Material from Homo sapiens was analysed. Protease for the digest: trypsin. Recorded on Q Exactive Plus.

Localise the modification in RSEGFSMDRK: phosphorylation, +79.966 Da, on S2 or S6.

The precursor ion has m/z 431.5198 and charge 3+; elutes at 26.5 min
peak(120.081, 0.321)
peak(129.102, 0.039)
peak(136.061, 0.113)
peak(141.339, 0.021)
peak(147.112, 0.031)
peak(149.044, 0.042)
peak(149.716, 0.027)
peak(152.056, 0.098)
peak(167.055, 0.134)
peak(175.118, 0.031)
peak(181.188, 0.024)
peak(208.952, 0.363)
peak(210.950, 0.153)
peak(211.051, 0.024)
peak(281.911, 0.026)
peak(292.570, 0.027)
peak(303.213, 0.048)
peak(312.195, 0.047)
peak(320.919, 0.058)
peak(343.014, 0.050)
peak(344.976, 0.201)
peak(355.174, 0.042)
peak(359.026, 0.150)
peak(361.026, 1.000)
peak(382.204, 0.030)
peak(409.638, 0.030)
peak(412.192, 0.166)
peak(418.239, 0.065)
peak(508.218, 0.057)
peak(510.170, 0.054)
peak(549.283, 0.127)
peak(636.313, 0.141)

The site that agrees with b4 at 510.170 and y5 at 636.313 is S2 and not S6. It sits on S2: RS[+79.9663]EGFSMDRK.

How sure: secure
Peak annotations: 120.081: imm F, 412.192: b4-H3PO4, 636.313: y5, 549.283: y4, 418.239: y3, 510.170: b4, 303.213: y2, 355.174: b3-H3PO4, 129.102: y1-H2O, 147.112: y1